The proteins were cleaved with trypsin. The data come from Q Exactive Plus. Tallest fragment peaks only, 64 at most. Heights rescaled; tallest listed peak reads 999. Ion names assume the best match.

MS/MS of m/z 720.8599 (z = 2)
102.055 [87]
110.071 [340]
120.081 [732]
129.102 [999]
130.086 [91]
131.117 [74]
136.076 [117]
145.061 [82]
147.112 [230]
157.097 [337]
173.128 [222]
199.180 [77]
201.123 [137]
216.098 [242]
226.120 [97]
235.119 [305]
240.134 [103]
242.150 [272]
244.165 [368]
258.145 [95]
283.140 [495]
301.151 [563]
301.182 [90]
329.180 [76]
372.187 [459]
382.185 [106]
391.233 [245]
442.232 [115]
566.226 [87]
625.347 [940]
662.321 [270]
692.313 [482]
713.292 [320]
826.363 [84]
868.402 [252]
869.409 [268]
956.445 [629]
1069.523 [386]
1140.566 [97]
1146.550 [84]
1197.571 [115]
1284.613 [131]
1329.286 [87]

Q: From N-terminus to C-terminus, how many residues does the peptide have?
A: 13 amino acid residues.

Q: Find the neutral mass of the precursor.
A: 1439.705 Da, the result of (m/z minus 1.00728) times 2.

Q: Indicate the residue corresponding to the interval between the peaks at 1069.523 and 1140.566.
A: The observed gap, 71.043, agrees with the residue mass of alanine (A), 71.037.

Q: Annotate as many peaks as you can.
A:
- 102.055: Imm-E
- 110.071: Imm-H
- 120.081: Imm-F
- 129.102: a1+
- 130.086: y1-NH3+
- 145.061: SG internal
- 147.112: y1+
- 157.097: b1+
- 173.128: LS-CO internal
- 201.123: LS internal
- 216.098: SGA internal
- 226.120: b2-H2O+
- 235.119: PH internal
- 242.150: GAL internal
- 244.165: y2+
- 283.140: b3-H2O+
- 301.151: b3+
- 329.180: SGAL internal
- 372.187: b4+
- 382.185: PHF internal
- 391.233: y3+
- 625.347: y5+
- 869.409: y7+
- 956.445: y8+
- 1069.523: y9+
- 1140.566: y10+
- 1284.613: y12+

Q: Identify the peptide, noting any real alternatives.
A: [+43.0058]-LSGALSEDPHFPK (confidence 0.90)

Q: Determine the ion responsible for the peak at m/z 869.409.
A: m/z 869.409 is due to y7+, that is, the last 7 residues (EDPHFPK), charge 1+.

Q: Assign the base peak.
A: The ion a1+ gives the peak at m/z 129.102; it corresponds to the first residue (L), charge 1+, minus CO.

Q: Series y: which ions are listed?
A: y1, y2, y3, y5, y7, y8, y9, y10 and y12.